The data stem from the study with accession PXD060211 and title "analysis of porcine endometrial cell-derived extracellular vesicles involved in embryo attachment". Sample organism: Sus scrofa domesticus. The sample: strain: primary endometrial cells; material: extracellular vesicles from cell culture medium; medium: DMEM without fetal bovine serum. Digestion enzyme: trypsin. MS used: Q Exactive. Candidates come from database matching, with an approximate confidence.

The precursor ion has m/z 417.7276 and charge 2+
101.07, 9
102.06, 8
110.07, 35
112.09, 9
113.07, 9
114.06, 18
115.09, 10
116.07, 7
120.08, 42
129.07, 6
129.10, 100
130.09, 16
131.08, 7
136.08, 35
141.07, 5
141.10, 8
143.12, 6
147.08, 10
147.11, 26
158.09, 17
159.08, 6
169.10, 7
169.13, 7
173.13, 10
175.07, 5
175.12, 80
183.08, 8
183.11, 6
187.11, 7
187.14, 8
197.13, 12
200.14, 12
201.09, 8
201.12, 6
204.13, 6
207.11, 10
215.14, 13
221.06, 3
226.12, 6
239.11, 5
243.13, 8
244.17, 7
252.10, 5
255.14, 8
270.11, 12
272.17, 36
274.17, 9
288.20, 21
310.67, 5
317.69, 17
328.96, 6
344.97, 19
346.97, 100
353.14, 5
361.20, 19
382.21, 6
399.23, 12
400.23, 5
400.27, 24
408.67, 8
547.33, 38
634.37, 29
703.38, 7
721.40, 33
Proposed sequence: (ac)-ASSFKPR, high, 99%
Formula: C37H59N11O11; Monoisotopic mass: 833.4396 Da; Matched intensity: 37%; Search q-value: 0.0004; From protein: Na(+)/H(+) exchange regulatory cofactor NHE-RF3 (PDZK1, A0A4X1SL02); Location: 19-25; Protein's organism: Sus scrofa; Observed mass: 833.441 Da; Order not fixed by the main ion series: F4-K5
Annotated peaks: 112.09 = immonium R-NH3, 114.06 = b1, 120.08 = immonium F, 158.09 = y1-NH3, 175.12 = y1, 183.08 = b2-H2O, 201.09 = b2, 255.14 = y2-NH3, 270.11 = b3-H2O, 272.17 = y2, 274.17 = y4^2, 317.69 = y5^2, 361.20 = y6^2, 547.33 = y4, 634.37 = y5, 703.38 = y6-H2O, 721.40 = y6